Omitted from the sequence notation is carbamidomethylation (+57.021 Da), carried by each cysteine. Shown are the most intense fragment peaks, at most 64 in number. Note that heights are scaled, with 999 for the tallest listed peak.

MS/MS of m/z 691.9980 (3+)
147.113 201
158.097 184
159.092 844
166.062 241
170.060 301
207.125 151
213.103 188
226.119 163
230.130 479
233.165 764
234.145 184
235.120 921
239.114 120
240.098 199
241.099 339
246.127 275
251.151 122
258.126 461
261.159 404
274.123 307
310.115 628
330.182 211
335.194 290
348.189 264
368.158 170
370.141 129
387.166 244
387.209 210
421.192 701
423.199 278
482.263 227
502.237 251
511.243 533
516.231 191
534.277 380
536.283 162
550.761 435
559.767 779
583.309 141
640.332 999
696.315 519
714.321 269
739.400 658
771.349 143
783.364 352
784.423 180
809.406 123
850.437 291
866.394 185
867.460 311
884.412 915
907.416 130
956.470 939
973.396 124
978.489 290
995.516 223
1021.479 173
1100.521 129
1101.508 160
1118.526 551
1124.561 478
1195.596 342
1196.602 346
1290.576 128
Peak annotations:
147.11,y1
348.19,y3
783.36,y7
884.41,y8
1021.48,y9
1118.53,y10
559.77,y10^2
1290.58,y12
714.32,y13^2
261.16,b2
421.19,b3
534.28,b4
784.42,b6
956.47,b8
907.42,b16^2
330.18,y3-18
502.24,y9-18^2
1100.52,y10-18
1101.51,y10-17
550.76,y10-18^2
233.17,a2
207.13,int(PH-28)
235.12,int(PH)
239.11,int(HT)
246.13,int(IC-28)
251.15,int(IH)
274.12,int(IC)
310.12,int(HGD)
387.21,int(ICL)
423.20,int(IHGD)
Rank 1: FICLIHGDPHTGNTYSNK (confidence 0.99)
Modified residues: only the fixed ones | Theoretical neutral mass: 2072.9738 Da | Intensity explained: 51% | Cleavages seen: 12 of 17 | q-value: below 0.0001 | Order not fixed by the main ion series: F1-I2, G7-D8, G12-Y15
Likely co-fragmented peptide: WAEQQVGTFTSK/2 at m/z 691.34, with y2 234.15, b2 258.13, y3 335.19, b3 387.17, y4 482.26, y5 583.31, y6 640.33, y7 739.40, y8 867.46, y9 995.52, y10 1124.56, y11 1195.60

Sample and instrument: Material from Fusarium graminearum was analysed. Recorded for this sample: extract: stress granule-enriched fraction. Proteolysis was carried out with trypsin. Measurements were performed with Q Exactive as the instrument.